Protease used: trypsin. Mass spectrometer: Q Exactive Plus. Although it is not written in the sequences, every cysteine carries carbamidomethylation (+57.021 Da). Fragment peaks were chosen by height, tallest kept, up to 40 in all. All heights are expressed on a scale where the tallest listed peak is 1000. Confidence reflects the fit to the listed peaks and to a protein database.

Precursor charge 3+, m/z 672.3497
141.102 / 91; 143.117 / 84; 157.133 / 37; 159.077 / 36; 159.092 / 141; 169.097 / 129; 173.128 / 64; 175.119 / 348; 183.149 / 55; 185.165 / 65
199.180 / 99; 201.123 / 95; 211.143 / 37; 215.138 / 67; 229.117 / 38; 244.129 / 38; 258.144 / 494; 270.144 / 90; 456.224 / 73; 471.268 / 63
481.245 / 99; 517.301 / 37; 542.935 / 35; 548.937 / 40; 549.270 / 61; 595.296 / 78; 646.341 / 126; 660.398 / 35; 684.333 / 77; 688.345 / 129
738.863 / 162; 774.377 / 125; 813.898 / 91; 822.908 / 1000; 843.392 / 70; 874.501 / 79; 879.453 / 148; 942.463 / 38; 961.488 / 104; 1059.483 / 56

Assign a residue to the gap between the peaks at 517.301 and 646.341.
The step is 129.040; glutamate (E) has residue mass 129.043 and matches it.

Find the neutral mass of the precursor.
2014.027 Da, which is the difference m/z − 1.00728 multiplied by 3.

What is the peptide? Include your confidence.
1. SGILPATWIDTVDEWRR, firm

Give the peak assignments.
m/z 141.102: int. PA-CO
m/z 159.092: immonium W
m/z 169.097: int. PA
m/z 173.128: int. TV-CO
m/z 175.119: y1
m/z 183.149: int. LP-CO
m/z 201.123: int. TV
m/z 211.143: int. LP
m/z 229.117: int. ID
m/z 258.144: b3
m/z 270.144: int. PAT
m/z 456.224: int. PATW
m/z 481.245: y7++
m/z 517.301: y3
m/z 595.296: y9++
m/z 646.341: y4
m/z 684.333: int. PATWID
m/z 688.345: y10++
m/z 738.863: y11++
m/z 774.377: y12++
m/z 813.898: y13-H2O++
m/z 822.908: y13++
m/z 879.453: y14++
m/z 961.488: y7
m/z 1059.483: y8-NH3

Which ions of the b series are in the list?
b3.